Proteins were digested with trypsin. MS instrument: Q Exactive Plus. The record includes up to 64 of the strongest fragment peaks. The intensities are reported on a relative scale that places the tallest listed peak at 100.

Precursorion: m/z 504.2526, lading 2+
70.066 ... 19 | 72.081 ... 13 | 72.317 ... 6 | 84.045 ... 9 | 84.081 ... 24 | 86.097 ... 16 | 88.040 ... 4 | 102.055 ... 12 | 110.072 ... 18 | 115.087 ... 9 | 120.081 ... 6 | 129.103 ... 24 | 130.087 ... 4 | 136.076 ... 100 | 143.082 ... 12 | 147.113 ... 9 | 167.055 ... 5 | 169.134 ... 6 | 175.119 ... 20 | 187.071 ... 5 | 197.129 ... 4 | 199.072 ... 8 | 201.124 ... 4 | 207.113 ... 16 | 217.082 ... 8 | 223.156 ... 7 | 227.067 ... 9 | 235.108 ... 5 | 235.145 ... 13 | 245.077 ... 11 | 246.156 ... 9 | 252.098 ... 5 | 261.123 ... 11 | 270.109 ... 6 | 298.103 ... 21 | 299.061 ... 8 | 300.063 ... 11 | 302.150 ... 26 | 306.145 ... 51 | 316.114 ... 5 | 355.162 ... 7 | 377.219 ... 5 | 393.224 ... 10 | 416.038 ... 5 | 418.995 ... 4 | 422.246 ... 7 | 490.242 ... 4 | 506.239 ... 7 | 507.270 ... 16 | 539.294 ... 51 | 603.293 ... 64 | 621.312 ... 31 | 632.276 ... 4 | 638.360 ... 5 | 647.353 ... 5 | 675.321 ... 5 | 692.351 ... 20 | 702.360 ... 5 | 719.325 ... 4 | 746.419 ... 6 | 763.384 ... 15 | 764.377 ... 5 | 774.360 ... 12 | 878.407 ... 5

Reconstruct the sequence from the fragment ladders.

The precursor m/z of 504.2526 at charge 2+ translates to a neutral mass of 1006.491 Da.

y-ion ladder, read starting at the C-terminus, from H2O plus a proton (19.018):
y1 175.119: +156.101 = R
y? 506.239: +331.120 = residues not identified by this step
y? 603.293: +97.054 = P
y? 702.360: +99.067 = V
MH+ minus the last y ion: 305.14 = residues not identified by this step

b ions: N-terminus first, starting mass one proton (1.007):
b2 143.082: +142.075 = perhaps A + A
b3 306.145: +163.063 = Y

Partial sequence: <142.075>YVP<331.120>R.

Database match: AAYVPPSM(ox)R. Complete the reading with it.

The gap of 142.075 is AA, calculated 142.074.
The gap of 331.120 is PSM(ox), calculated 331.120.
The whole peptide comes to 1006.491 Da, against 1006.491 measured.

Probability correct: 98%
Ions assigned: 70.066 [imm. P] | 72.081 [imm. V] | 115.087 [a2] | 136.076 [imm. Y] | 143.082 [b2] | 175.119 [y1] | 302.150 [y5++] | 306.145 [b3] | 506.239 [y4] | 539.294 [y5-CH4SO] | 603.293 [y5] | 638.360 [y6-CH4SO] | 702.360 [y6]
Likely also present: EDAANNFAR, 2+, precursor 504.23. Ions: 245.077 [b2] | 246.156 [y2] | 316.114 [b3] | 393.224 [y3] | 507.270 [y4] | 621.312 [y5] | 692.351 [y6] | 763.384 [y7] | 878.407 [y8]